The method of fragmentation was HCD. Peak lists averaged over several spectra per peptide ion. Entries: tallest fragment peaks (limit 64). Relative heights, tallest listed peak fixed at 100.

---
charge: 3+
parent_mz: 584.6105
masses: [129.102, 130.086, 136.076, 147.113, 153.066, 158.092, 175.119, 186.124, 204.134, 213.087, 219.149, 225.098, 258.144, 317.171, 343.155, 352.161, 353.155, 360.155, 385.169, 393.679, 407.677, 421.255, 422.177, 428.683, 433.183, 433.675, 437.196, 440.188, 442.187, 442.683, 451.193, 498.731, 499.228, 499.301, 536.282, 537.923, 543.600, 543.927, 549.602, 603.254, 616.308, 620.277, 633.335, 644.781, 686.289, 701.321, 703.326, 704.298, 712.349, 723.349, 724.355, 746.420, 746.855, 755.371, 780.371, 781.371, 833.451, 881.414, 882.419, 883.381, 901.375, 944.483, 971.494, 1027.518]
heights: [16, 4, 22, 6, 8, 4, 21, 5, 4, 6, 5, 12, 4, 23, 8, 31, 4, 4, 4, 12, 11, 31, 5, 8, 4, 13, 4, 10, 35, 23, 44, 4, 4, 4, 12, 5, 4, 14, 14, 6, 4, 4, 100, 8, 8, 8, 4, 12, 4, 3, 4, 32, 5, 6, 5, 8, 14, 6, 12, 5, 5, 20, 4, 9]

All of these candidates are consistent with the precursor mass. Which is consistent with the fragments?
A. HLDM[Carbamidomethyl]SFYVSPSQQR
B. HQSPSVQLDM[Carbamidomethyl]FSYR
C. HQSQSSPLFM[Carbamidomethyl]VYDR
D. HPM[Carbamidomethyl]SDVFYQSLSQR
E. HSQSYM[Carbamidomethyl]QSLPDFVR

Result: E, HSQSYM[Carbamidomethyl]QSLPDFVR. In terms of matched b and y ions, the counts are 1 for A, 2 for B, 2 for C, 2 for D and 11 for E.

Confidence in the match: confident, 99%
Fragment matches: 633.335 y5 | 746.420 y6 | 421.255 y3 | 317.171 y5²⁺ | 136.076 imm. Y | 175.119 y1 | 944.483 y8-NH3 | 833.451 y7 | 225.098 b2 | 536.282 y4 | 440.188 b4 | 603.254 b5 | 213.087 int(PD) | 422.177 b4-H2O | 360.155 int(PDF) | 353.155 b3 | 616.308 y5-NH3 | 158.092 y1-NH3